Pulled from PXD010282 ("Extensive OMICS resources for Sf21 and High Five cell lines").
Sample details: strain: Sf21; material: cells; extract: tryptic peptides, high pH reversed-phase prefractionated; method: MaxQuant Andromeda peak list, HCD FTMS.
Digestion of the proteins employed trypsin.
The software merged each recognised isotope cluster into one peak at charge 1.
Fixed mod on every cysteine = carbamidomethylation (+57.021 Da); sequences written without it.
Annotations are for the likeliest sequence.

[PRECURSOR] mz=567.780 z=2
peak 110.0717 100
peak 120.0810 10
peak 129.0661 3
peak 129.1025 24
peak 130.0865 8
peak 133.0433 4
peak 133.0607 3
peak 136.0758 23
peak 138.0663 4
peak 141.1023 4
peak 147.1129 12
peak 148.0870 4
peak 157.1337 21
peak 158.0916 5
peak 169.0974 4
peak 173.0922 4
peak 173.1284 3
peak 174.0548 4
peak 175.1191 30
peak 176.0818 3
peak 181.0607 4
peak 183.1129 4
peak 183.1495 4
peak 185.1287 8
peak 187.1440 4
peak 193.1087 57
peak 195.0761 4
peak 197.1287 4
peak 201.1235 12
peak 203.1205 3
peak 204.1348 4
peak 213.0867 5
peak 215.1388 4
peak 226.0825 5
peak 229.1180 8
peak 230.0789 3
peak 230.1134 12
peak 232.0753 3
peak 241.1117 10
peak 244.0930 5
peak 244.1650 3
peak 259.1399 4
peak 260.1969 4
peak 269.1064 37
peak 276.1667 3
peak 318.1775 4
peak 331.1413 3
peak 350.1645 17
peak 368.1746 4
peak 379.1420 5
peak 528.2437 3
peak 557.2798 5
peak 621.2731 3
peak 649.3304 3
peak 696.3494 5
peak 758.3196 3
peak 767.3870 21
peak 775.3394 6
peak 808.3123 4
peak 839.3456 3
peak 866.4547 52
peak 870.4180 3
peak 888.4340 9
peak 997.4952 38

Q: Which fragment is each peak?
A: 110.0717 [H immonium], 120.0810 [F immonium], 133.0433 [C(cam) immonium], 158.0916 [y1-NH3], 175.1191 [y1], 187.1440 [internal-LT-CO], 197.1287 [internal-LT-H2O], 215.1388 [internal-LT], 232.0753 [internal-AC], 241.1117 [a2], 259.1399 [y2-NH3], 269.1064 [b2], 276.1667 [y2], 331.1413 [internal-VAC], 350.1645 [b3-H2O], 368.1746 [b3], 379.1420 [internal-ACF], 696.3494 [y5], 767.3870 [y6], 866.4547 [y7], 997.4952 [y8]

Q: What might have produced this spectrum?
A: {"HMVACFLTR": 0.99}

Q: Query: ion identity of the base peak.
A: Peak m/z 110.0717 -> H immonium: the immonium ion of histidine.

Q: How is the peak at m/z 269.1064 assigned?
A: For m/z 269.1064, the assignment is b2: the first 2 residues (HM), charge 1+.

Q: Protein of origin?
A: SFRICE_025274 (SFRICE_025274, A0A2H1W0A6, Spodoptera frugiperda), residues 358 to 366 (shared; other genes: 2).